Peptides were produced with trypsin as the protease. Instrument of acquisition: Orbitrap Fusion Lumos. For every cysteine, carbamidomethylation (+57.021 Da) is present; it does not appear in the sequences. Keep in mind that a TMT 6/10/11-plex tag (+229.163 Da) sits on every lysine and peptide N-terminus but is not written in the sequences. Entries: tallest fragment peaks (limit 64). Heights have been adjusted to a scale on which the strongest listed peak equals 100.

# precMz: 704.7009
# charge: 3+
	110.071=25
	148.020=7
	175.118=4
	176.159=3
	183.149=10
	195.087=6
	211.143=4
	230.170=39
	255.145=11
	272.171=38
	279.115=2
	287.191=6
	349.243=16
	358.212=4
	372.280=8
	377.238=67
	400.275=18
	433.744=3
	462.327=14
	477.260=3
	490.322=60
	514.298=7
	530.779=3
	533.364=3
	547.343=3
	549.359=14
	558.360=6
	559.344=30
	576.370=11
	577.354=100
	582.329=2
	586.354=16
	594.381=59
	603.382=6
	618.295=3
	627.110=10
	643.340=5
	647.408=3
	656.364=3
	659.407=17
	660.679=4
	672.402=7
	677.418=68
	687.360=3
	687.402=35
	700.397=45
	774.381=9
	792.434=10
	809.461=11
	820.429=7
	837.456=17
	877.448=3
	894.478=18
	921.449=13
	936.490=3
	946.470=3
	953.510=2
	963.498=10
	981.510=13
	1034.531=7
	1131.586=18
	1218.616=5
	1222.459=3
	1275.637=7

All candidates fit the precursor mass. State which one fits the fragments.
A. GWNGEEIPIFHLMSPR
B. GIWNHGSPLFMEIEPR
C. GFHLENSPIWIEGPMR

B - GIWNHGSPLFMEIEPR.

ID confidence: 0.99
Matched peaks: imm(H) (110.07), y1 (175.12), cleaved tag (230.17), y2-17 (255.15), y2 (272.17), b1 (287.19), PLF internal (358.21), a2 (372.28), b2 (400.28), y4 (514.30), b8-18^2 (530.78), a3 (558.36), b3 (586.35), PLFME internal (618.30), y5 (643.34), a4 (672.40), b4 (700.40), y6 (774.38), a5 (809.46), b5-17 (820.43), b5 (837.46), b6-17 (877.45), b6 (894.48), y7 (921.45), a7 (953.51), b7-18 (963.50), b7 (981.51), y8 (1034.53), y9 (1131.59), y10 (1218.62), y11 (1275.64)